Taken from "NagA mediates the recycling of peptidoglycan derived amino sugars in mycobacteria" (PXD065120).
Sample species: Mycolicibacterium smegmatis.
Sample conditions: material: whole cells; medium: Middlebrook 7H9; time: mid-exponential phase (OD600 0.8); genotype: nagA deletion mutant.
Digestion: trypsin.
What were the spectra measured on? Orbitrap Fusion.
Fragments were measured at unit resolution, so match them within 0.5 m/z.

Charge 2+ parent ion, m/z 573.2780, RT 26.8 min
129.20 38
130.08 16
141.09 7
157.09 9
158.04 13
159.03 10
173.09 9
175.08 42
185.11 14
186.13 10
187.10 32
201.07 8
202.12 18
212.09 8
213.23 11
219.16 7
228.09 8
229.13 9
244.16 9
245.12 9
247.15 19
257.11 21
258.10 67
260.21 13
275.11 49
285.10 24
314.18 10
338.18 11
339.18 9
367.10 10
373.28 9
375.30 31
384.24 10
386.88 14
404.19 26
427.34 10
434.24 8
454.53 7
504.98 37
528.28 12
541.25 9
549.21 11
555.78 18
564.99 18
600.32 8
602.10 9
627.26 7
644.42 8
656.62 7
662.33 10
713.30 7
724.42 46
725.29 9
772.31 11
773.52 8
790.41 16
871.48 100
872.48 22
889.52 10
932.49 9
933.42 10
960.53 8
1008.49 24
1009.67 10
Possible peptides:
* HHFAYDLSR - 0.99
Elemental formula: C52H72N16O14
Monoisotopic mass: 1144.5414 Da
Precursor mass error: +0.0 ppm
Share of listed intensity explained: 43%
Cleavages seen: 5 of 8
Taxon: Mycolicibacterium smegmatis
Precursor neutral mass: 1144.541 Da
What each peak is:
871.48 → y7
275.11 → b2
724.42 → y6
175.08 → y1
504.98 → y8^2
375.30 → y3
404.19 → b3-18
1008.49 → y8
872.48 → y7 isotope
257.11 → b2-18
247.15 → a2
1009.67 → y8 isotope
725.29 → y6 isotope
245.12 → y2-17
244.16 → y2-18
157.09 → y1-18